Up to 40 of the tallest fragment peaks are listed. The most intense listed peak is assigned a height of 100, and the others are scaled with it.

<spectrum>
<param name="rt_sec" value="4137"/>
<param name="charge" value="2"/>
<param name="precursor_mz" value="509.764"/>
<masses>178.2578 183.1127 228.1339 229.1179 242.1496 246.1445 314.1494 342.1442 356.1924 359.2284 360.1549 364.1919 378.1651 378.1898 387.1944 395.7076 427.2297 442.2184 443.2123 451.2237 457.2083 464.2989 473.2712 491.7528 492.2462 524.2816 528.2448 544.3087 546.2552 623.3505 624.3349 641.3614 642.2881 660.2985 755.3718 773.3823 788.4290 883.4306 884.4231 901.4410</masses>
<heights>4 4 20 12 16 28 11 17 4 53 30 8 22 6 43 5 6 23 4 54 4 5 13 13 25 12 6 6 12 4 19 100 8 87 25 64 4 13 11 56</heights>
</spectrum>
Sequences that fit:
1. ETFPANIQV - 99%
Chemical formula: C46H71N11O15; Calculated monoisotopic mass: 1017.5131 Da; Protein's organism: Homo sapiens; Precursor neutral mass: 1017.513 Da
Explained peaks: {"246.1445": "y2", "359.2284": "y3", "473.2712": "y4", "544.3087": "y5", "641.3614": "y6", "788.4290": "y7", "378.1651": "b3", "546.2552": "b5", "660.2985": "b6", "773.3823": "b7", "901.4410": "b8", "228.1339": "y2-18", "229.1179": "y2-17", "624.3349": "y6-17", "360.1549": "b3-18", "457.2083": "b4-18", "528.2448": "b5-18", "642.2881": "b6-18", "755.3718": "b7-18", "883.4306": "b8-18", "242.1496": "int(IQ)", "356.1924": "int(NIQ)", "427.2297": "int(ANIQ)", "524.2816": "int(PANIQ)"}

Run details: In terms of species, the sample is from Homo sapiens. Conditions of this sample: material: brain tumor tissue; clinical group: medulloblastoma; extract: HLA class I immunoprecipitation (W6/32). There was no protease digestion in this experiment. The mass spectrometer used was Orbitrap Fusion Lumos, with CID as the fragmentation method.